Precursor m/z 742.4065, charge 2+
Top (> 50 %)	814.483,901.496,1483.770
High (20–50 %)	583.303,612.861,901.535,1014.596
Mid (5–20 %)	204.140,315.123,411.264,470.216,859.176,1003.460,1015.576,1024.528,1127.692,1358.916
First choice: SGDPLLSPSAVATLR
Chance of being right: 90%
Formula: C64H110N18O22
Share of listed intensity explained: 58%
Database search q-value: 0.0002
Species: Escherichia coli
Order not fixed by the main ion series: S1-D3, P8-V11, A12-R15
Peak assignments:
b5: 470.216
b6: 583.303
y12++: 612.861
y8: 814.483
y9: 901.496
y10: 1014.596
b11: 1024.528
y11: 1127.692

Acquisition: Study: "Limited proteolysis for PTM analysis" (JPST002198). For digestion, trypsin was used. Which instrument? TripleTOF 5600.